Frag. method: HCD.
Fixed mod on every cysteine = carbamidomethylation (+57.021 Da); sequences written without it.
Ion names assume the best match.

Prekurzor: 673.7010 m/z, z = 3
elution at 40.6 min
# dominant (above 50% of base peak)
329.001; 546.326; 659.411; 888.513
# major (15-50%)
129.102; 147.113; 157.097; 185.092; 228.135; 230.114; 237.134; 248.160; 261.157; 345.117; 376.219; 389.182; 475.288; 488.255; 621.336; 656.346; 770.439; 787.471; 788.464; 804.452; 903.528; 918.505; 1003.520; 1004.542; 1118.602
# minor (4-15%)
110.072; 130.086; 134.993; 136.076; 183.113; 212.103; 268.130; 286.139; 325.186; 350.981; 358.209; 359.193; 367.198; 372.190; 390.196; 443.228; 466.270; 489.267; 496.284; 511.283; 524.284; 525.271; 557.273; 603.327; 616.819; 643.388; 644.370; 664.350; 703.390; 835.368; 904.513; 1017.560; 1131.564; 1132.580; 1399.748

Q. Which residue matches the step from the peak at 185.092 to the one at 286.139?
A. The distance between the peaks is 101.047, which fits the residue mass of threonine (T), 101.048.

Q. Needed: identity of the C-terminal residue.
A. The residue is lysine (K).

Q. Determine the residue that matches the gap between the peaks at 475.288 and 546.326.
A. The interval measures 71.038 and matches alanine (A), residue mass 71.037.

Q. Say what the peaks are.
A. 147.113 is y1 +K, 248.160 is y2 +T, 376.219 is y3 +Q, 475.288 is y4 +V, 546.326 is y5 +A, 659.411 is y6 +L, 787.471 is y7 +Q, 888.513 is y8 +T, 185.092 is b2 +SP, 286.139 is b3 +T, 621.336 is b6 +VVH, 1003.520 is b10, 616.819 is b12(2+) +QT, 129.102 is y1-H2O, 130.086 is y1-NH3, 358.209 is y3-H2O, 359.193 is y3-NH3, 770.439 is y7-NH3, 268.130 is b3-H2O, 367.198 is b4-H2O, 466.270 is b5-H2O, 603.327 is b6-H2O, 157.097 is a2, 212.103 is internal QT-H2O, 228.135 is internal VQ, 230.114 is internal QT, 237.134 is internal VH, 110.072 is Imm-H

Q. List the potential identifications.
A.
#1 SPTVVHPGDLQTQLAVQTK - 0.99

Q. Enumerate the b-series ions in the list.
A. b2, b3, b6, b10 and b12.

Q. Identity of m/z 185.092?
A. You are looking at b2 at m/z 185.092, which corresponds to the first 2 residues (SP), charge 1+.

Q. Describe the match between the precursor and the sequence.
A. A theoretical m/z of 673.7005 puts the error at +0.8 ppm.

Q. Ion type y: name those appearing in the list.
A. y1, y2, y3, y4, y5, y6, y7 and y8.